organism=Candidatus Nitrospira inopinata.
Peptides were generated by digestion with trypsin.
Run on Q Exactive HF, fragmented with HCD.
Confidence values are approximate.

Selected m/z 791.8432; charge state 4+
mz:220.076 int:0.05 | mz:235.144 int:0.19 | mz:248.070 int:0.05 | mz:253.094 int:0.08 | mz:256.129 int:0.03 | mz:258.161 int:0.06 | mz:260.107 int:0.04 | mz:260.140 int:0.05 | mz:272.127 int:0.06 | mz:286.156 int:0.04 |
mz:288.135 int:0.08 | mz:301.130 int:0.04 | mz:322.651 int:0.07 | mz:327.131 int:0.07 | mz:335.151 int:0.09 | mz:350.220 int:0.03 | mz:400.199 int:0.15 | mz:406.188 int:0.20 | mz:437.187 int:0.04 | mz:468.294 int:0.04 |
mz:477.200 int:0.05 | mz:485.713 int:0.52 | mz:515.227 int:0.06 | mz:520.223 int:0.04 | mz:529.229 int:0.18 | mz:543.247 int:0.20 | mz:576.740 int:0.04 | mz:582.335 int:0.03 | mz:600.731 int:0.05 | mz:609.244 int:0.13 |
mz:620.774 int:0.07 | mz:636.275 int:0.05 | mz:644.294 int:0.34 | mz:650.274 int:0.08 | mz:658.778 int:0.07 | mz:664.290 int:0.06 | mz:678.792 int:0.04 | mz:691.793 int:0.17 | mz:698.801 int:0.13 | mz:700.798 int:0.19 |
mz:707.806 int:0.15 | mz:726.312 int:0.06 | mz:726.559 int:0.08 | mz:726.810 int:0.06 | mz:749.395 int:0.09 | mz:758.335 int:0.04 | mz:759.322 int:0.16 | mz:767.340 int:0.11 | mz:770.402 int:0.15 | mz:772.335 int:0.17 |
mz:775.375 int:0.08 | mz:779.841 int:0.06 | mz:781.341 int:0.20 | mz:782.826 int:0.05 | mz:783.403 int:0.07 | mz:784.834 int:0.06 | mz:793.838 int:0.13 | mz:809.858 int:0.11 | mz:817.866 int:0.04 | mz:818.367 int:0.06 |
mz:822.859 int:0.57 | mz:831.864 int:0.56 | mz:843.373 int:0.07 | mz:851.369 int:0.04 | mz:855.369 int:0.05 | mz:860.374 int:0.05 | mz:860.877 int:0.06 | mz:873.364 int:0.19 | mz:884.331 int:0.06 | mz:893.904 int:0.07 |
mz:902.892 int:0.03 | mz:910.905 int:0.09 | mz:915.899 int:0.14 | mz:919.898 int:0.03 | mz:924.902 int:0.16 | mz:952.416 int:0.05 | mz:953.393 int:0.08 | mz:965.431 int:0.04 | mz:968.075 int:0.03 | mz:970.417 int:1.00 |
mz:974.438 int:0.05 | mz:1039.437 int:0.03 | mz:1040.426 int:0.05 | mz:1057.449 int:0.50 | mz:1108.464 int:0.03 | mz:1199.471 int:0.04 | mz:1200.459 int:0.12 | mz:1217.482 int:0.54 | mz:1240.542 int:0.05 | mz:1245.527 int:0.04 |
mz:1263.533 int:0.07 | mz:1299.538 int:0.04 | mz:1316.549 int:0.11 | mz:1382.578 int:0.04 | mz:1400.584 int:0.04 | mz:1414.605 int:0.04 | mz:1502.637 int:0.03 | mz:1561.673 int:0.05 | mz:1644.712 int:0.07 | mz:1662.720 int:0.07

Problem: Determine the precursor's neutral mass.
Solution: That works out to 3163.344 Da: (m/z − 1.00728) × 4.

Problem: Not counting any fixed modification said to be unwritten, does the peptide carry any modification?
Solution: Yes. To report: carbamidomethylation on C16 and carbamidomethylation on C24.

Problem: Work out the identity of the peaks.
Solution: 970.417: y8; 822.859: b13-H2O++; 831.864: b13++; 1217.482: y10; 485.713: y8++; 1057.449: y9; 644.294: y5; 543.247: y4; 406.188: y3; 781.341: b12++; 873.364: y7; 235.144: a2; 529.229: y9++; 772.335: b12-H2O++; 924.902: b14++; 759.322: y6; 707.806: b11++; 400.199: b3; 915.899: b14-H2O++; 698.801: b11-H2O++; 609.244: y10++; 1200.459: y10-NH3; 1316.549: y11; 335.151: y2; 288.135: internal-TW; 953.393: y8-NH3; 726.559: y23++++ 13C; 253.094: internal-HD; 1662.720: b13; 1644.712: b13-H2O; 322.651: y5++; 327.131: internal-PND; 658.778: y11++; 620.774: b9++; 664.290: b10++; 272.127: y4++; 515.227: b4; 726.810: y23++++ 13C2; 258.161: internal-WV-CO; 726.312: y23++++; 952.416: y8-H2O; 220.076: internal-C(+57.02)S-CO; 974.438: b15++; 477.200: y8-NH3++; 1561.673: b12; 260.140: internal-TW-CO; 636.275: internal-PNDTHA; 1240.542: b9; 1040.426: y9-NH3; 600.731: y10-NH3++; 248.070: internal-C(+57.02)S; 286.156: internal-WV; 301.130: internal-YH; 437.187: y7++; 1199.471: y10-H2O; 1414.605: b11; 520.223: y9-H2O++; 260.107: internal-VC(+57.02); 965.431: b15-H2O++; 968.075: y23+++; 1502.637: y12; 1039.437: y9-H2O

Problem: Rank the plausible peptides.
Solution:
  VYHDQYRYDSSFTWVC(+57.02)SPNDTHAC(+57.02)R (99%)